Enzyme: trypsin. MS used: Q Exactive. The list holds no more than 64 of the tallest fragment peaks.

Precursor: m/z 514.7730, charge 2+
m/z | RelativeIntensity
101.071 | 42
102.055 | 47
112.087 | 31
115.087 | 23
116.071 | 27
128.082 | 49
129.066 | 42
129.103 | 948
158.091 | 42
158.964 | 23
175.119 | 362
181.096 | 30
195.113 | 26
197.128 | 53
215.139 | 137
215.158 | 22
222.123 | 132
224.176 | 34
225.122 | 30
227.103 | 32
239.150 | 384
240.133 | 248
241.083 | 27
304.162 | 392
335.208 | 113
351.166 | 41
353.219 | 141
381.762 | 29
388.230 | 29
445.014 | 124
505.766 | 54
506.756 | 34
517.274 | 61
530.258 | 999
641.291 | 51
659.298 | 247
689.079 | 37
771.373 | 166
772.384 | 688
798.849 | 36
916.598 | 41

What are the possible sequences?
1) QKLEPEER - 0.99

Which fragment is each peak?
y1 = 175.119 | y2 = 304.162 | y4 = 530.258 | y5 = 659.298 | y6 = 772.384 | y1-NH3 = 158.091 | y5-H2O = 641.291 | b2-H2O = 239.150 | b2-NH3 = 240.133 | b3-NH3 = 353.219 | a1 = 101.071 | p-H2O^2 = 505.766 | int(EP) = 227.103 | immonium E = 102.055 | immonium R-NH3 = 112.087

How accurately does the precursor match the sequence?
Referenced to the computed m/z of 514.7722, the error is +1.6 ppm.

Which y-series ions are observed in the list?
y1, y2, y4, y5 and y6.

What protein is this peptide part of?
Serine--tRNA ligase (serS, A0A0B7GRK3, Treponema phagedenis), residues 64 to 71.